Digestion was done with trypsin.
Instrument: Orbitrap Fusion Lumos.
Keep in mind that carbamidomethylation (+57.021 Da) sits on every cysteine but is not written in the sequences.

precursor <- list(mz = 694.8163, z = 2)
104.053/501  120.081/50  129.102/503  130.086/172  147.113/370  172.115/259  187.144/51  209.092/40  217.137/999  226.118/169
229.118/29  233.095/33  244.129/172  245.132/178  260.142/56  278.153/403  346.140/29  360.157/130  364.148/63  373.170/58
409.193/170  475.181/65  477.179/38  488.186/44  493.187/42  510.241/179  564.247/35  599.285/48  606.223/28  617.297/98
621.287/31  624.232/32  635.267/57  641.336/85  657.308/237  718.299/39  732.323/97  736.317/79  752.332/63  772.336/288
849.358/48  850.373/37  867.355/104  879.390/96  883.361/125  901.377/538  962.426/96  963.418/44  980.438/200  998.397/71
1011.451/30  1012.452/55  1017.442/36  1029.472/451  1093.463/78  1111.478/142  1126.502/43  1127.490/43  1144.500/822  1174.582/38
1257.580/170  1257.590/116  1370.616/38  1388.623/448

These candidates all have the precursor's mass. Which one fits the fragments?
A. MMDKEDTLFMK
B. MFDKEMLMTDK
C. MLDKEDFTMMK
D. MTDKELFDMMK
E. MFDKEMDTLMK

Candidate C.

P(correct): 99%
Identified fragments:
104.05 imm M
120.08 imm F
129.10 y1-H2O
130.09 y1-NH3
147.11 y1
217.14 a2
229.12 internal LD
233.10 internal TM
244.13 internal DK
245.13 b2
260.14 y2-H2O
278.15 y2
346.14 internal DFT-H2O
360.16 b3
364.15 internal DFT
373.17 internal DKE
409.19 y3
510.24 y4
599.29 b5-H2O
617.30 b5
657.31 y5
732.32 b6
772.34 y6
879.39 b7
883.36 y7-H2O
901.38 y7
962.43 b8-H2O
963.42 b8-NH3
980.44 b8
1012.45 y8-NH3
1029.47 y8
1093.46 b9-H2O
1111.48 b9
1144.50 y9
1257.59 y10
1388.62 precursor